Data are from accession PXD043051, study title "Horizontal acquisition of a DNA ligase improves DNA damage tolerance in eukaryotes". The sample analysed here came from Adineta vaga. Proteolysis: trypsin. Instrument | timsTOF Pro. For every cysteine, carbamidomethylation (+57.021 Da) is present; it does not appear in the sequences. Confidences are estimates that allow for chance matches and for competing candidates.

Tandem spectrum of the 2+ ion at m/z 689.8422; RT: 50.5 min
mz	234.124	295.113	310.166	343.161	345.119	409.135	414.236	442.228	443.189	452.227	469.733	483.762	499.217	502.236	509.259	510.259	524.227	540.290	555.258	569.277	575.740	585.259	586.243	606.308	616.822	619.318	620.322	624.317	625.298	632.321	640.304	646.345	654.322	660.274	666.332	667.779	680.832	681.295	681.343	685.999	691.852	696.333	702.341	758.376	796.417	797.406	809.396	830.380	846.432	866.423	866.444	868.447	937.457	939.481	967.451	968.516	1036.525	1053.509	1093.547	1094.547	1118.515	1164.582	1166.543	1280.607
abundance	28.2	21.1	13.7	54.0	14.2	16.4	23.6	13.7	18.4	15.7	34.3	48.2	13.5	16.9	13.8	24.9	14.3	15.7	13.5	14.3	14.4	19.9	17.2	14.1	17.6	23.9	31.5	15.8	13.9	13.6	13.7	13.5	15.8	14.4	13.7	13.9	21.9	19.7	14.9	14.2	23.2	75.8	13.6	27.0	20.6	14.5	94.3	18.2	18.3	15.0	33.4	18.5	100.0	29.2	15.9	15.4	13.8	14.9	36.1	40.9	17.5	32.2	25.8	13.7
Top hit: VDAGVQWGEVYR, almost certain
Elemental formula: C62H91N17O19
Monoisotopic mass: 1377.6677 Da
Bonds covered: 6 of 11
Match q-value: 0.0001
Measured neutral mass: 1377.670 Da
Order taken from the database: W7-R12
Identified fragments:
  809.396 y6
  937.457 y7
  1036.525 y8
  1093.547 y9
  1164.582 y10
  640.304 y11^2+
  343.161 b4
  442.228 b5
  510.259 y8-NH3^2+
  414.236 a5
  680.832 parent-H2O^2+
  1094.547 y9 isotope